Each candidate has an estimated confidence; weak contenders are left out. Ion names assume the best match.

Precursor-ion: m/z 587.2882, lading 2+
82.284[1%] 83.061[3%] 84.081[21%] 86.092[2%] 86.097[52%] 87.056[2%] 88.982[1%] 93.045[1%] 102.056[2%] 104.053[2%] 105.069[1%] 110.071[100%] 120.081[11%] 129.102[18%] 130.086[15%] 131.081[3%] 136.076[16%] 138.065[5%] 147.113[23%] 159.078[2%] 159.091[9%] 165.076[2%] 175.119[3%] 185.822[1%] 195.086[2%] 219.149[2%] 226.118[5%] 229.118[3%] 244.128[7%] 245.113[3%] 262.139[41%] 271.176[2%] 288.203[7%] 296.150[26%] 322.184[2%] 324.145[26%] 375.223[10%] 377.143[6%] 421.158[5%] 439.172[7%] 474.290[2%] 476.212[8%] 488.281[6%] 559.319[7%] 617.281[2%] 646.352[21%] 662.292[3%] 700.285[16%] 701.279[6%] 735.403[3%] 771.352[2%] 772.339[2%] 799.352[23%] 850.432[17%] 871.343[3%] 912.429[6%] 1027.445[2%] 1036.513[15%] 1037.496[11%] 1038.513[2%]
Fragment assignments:
- immonium H, 110.071
- immonium L/I, 86.097
- y2, 262.139
- b2, 324.145
- a2, 296.150
- y1, 147.113
- b6, 799.352
- immonium K-17, 84.081
- y1-18, 129.102
- y7, 850.432
- b5, 700.285
- y1-17, 130.086
- y8, 1036.513
- immonium F, 120.081
- y3, 375.223
- immonium W, 159.091
- internal DFNV, 476.212
- b3, 439.172
- y2-18, 244.128
- b7, 912.429
- internal DFN, 377.143
- b3-18, 421.158
- y6, 735.403
- internal ID, 229.118
- y2-17, 245.113
- a6, 771.352
- y4, 474.290
- immonium N, 87.056
Assignment: HWDFNVIDK 99%
Monoisotopic mass: 1172.5615 Da | Organism: Homo sapiens | Observed mass: 1172.562 Da | Residues whose order the peaks leave open: F4-N5

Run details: Taxonomy: Homo sapiens. Experimental condition: strain: LoVo. Enzyme: trypsin. For these spectra the fragmentation method was HCD.